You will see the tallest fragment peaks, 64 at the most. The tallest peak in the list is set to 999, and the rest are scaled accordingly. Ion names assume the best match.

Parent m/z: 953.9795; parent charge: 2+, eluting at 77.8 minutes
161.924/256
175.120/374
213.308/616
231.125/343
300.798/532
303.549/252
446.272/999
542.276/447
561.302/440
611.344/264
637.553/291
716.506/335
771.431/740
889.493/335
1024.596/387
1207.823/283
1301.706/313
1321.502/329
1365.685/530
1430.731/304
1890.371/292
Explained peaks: y1 +R 175.120, y4 +GTL 446.272, y5 +N[Deamidated] 561.302, y7 +PL 771.431, y12 1365.685, b4 542.276, y13-CH4SO 1430.731
Proposed peptides: {"FKHENYGLM[Oxidation]PLN[Deamidated]GTLR": "90%"}
Calculated mass: 1905.9407 Da
Mass error: +2.0 ppm
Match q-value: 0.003
Protein: Flavin-containing monooxygenase 3 (Fmo3, Q9EQ76)
Order taken from the database: F1-E4, N5-M9, P10-L11, G13-L15

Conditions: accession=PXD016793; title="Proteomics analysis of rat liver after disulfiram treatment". Species: Rattus norvegicus. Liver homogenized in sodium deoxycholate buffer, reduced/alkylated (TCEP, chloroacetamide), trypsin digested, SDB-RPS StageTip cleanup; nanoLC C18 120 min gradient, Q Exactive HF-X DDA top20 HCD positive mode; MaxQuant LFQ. Conditions of this sample: strain: Sprague-Dawley; material: liver; treatment: none (standard diet alone); dose: 0 mg/kg body weight; medium: standard diet; time: 12 weeks. The proteins had been digested by trypsin. Fragmentation method: HCD.